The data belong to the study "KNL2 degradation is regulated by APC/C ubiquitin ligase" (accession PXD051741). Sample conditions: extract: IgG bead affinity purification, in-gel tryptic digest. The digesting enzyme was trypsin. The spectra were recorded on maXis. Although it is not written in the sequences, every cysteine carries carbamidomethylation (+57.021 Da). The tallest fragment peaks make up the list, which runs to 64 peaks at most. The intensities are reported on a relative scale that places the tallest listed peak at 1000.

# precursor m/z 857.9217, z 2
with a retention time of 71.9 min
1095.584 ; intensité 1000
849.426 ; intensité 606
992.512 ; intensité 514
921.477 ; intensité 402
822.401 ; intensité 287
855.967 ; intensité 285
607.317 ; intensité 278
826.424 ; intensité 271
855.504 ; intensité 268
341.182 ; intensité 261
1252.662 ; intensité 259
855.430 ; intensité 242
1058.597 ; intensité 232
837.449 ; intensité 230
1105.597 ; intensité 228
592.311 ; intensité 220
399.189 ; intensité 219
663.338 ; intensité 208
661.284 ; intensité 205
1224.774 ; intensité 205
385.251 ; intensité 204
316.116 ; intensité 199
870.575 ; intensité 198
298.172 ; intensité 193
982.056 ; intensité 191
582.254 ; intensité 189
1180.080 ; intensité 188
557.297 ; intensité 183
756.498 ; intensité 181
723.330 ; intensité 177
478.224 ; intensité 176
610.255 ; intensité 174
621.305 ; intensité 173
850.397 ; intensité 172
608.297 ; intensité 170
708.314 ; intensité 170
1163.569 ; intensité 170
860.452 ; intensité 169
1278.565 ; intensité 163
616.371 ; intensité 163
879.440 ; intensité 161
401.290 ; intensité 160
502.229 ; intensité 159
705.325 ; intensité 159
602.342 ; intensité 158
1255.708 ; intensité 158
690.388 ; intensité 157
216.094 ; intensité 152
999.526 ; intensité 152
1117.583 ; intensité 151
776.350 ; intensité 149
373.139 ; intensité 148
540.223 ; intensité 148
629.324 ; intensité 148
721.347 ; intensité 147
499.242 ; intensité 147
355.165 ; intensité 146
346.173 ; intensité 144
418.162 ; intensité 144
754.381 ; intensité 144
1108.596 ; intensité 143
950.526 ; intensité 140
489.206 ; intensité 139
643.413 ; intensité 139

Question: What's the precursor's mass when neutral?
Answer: The expression (m/z − 1.00728) × 2 evaluates to 1713.829 Da.

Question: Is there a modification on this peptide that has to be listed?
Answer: None.

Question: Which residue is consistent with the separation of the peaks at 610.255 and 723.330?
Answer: A residue mass of 113.084, that of leucine or isoleucine (L/I), matches the observed gap of 113.075.

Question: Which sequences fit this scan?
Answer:
  EDAFFLAVTELACTK [0.99]

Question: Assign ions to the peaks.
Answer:
ion	m/z
b3+	316.116
a5+	582.254
y5+	592.311
b5+	610.255
b6-H2O+	705.325
y6+	721.347
b6+	723.330
b7-H2O+	776.350
y7+	822.401
y8+	921.477
y9+	992.512
y10+	1105.597
y11+	1252.662

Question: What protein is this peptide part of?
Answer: Acetyl-CoA carboxylase 2 (ACC2, F4I1L3), residues 1714 to 1728 (shared; other genes: 4).